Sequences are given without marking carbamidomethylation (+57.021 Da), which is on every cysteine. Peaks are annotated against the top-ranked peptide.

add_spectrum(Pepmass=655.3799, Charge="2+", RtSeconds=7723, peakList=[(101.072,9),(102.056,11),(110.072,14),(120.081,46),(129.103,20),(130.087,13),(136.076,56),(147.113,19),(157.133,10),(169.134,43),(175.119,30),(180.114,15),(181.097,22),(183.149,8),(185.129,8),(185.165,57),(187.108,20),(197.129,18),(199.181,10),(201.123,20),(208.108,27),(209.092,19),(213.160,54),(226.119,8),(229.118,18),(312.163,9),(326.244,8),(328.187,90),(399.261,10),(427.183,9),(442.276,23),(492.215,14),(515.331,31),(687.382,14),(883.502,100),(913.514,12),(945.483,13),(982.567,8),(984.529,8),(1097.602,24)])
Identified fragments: internal VP-CO 169.13, y1 175.12, a2 185.17, internal VP 197.13, b2 213.16, b3 328.19, y5 515.33, y7 687.38, y9 883.50, y10 982.57, y11 1097.60
Peptide: IVDVPVGDGLLGR
ID confidence: 99%
Close rivals: none
Chemical formula: C58H100N16O18; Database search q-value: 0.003; From protein: ATP synthase subunit alpha, mitochondrial (atp-1, Q9XXK1); Species: Caenorhabditis elegans; Peptide ends: one end was not made by the enzyme

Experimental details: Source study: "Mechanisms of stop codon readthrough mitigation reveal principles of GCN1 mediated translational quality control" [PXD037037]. The study's record names Caenorhabditis elegans and Homo sapiens. enzyme=trypsin. Spectra were acquired by HCD fragmentation; the instrument was Q Exactive HF.